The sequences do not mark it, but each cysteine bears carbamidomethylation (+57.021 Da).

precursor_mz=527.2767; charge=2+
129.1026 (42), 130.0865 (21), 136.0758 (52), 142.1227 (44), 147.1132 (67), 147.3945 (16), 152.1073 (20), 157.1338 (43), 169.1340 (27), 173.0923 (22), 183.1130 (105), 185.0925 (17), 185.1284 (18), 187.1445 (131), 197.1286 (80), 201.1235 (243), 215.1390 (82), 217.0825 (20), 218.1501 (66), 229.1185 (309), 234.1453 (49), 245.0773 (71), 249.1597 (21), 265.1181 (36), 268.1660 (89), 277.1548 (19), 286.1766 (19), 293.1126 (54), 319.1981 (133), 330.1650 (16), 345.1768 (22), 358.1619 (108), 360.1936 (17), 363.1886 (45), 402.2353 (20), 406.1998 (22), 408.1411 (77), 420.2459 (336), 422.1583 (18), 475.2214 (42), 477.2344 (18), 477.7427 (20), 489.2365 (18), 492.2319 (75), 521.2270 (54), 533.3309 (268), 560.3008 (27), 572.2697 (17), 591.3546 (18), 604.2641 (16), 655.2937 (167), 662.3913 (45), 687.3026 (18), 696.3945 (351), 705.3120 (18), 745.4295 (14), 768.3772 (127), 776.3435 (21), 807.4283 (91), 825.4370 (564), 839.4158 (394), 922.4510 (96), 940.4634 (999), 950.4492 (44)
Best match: LDEYITTAK [almost certain, 99%]
Formula: C47H76N10O17
Calculated mass: 1052.5390 Da
Precursor mass error: -0.1 ppm
Explained intensity: 73%
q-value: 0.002
Neutral mass: 1052.539 Da
Order taken from the database: none
Assignments:
129.10  y1-H2O+
130.09  y1-NH3+
136.08  Y immonium
147.11  y1+
173.09  internal TA
187.14  internal IT-CO
197.13  internal IT-H2O
201.12  a2+
215.14  internal IT
217.08  internal DE-CO
218.15  y2+
229.12  b2+
245.08  internal DE
249.16  internal YI-CO
265.12  internal EY-CO
277.15  internal YI
293.11  internal EY
319.20  y3+
330.17  a3+
358.16  b3+
402.24  y4-H2O+
406.20  internal EYI
408.14  internal DEY
420.25  y4+
521.23  b4+
533.33  y5+
696.39  y6+
807.43  y7-H2O+
825.44  y7+
922.45  y8-H2O+
940.46  y8+

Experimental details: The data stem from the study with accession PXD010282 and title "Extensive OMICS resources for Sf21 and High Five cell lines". Species listed for the study: Spodoptera frugiperda and Trichoplusia ni. Sample details: strain: High Five; material: cells; extract: tryptic peptides, high pH reversed-phase prefractionated; method: MaxQuant Andromeda peak list, HCD FTMS. The digest was prepared with trypsin. Fragment m/z values are singly charged equivalents where a charge could be assigned, and as recorded otherwise.